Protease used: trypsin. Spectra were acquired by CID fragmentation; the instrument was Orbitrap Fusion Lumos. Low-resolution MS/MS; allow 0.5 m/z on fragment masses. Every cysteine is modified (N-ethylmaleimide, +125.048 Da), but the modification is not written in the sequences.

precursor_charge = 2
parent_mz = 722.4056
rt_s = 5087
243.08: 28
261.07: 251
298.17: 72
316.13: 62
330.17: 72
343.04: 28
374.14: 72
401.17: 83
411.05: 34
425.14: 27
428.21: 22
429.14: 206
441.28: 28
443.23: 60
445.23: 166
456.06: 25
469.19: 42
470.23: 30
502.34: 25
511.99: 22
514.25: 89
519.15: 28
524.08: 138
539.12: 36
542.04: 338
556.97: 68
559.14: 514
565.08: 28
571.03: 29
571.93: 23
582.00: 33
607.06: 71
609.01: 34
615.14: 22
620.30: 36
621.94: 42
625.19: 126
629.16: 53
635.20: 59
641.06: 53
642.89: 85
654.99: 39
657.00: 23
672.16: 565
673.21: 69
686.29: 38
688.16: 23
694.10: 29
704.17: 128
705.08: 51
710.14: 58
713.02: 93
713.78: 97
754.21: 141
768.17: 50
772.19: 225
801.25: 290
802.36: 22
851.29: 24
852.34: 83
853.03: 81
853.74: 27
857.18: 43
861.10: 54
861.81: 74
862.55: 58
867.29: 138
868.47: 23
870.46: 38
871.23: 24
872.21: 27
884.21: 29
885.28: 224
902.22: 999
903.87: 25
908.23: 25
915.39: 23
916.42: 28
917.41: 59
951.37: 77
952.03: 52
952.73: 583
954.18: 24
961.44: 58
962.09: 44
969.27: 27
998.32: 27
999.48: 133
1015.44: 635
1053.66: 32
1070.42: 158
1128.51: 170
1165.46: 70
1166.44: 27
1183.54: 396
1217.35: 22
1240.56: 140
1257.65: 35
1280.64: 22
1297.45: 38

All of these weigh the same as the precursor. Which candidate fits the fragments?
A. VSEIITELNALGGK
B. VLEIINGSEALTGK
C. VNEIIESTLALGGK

Answer: A
Ion matches (b and y): 24 for A, 4 for B and 12 for C.

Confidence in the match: 99%
Ion assignments: {"y(3)-H2O": 243.08, "y(3)": 261.07, "b(3)": 316.13, "y(4)": 374.14, "a(4) or y(8)^2": 401.17, "b(4)-H2O": 411.05, "b(4)": 429.14, "y(5)": 445.23, "a(5)": 514.25, "b(5)-H2O": 524.08, "b(5)": 542.04, "y(6)": 559.14, "a(6)": 615.14, "b(6)-H2O": 625.19, "y(7)": 672.16, "y(7) 13C": 673.21, "p-H2O^2": 713.02, "b(7)-H2O": 754.21, "b(7)": 772.19, "y(8)": 801.25, "y(8) 13C": 802.36, "b(8)-H2O": 867.29, "b(8)-H2O 13C": 868.47, "b(8)": 885.28, "y(9)": 902.22, "b(9)": 999.48, "y(10)": 1015.44, "b(10)": 1070.42, "y(11)": 1128.51, "b(11)-H2O": 1165.46, "b(11)": 1183.54, "b(12)": 1240.56, "y(12)": 1257.65, "b(13)": 1297.45}